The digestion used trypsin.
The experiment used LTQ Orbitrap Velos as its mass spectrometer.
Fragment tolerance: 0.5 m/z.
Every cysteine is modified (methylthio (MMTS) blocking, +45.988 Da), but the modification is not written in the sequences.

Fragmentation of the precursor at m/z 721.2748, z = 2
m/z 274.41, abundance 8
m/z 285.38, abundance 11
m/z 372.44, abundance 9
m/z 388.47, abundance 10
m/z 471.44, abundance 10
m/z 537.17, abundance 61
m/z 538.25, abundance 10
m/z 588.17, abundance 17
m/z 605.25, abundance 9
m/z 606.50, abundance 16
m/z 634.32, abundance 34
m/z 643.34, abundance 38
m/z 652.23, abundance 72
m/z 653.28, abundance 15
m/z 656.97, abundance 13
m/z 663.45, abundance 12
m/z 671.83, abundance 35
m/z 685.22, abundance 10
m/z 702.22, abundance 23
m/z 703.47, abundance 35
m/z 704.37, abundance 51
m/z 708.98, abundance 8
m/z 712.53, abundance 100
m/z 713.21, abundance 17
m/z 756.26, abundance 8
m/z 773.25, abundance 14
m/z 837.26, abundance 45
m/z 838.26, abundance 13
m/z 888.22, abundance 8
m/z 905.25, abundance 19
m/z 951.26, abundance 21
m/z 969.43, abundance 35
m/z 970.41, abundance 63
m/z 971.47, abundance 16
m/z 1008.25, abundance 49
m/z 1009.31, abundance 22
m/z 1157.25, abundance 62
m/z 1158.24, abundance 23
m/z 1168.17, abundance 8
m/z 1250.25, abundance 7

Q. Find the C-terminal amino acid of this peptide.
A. Arginine, written R.

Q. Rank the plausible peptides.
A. VGQCGNNADCNVR 99%

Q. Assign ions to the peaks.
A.
y4	537.17
y5	652.23
y7	837.26
y8	951.26
y9	1008.25
y10	1157.25
y11++	643.34
y12++	671.83
b6	605.25
b9	905.25
b11	1168.17
b6-NH3	588.17
b7-NH3	702.22
b8-NH3	773.25
b9-NH3	888.22
b12-NH3	1250.25
prec-H2O++	712.53
prec-NH3++	713.21
y4 isotope	538.25
y5 isotope	653.28
y7 isotope	838.26
y9 isotope	1009.31
y10 isotope	1158.24

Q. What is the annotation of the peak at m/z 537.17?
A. m/z 537.17, ion y4, the last 4 residues (CNVR), charge 1+.

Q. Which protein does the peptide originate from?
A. EGF-like domain-containing protein (BEMITA_LOCUS4861, A0A9P0C472), residues 111 to 123.

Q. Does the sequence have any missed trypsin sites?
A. No missed sites.

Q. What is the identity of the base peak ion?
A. mz=712.53; ion=prec-H2O++; description=the whole peptide after loss of water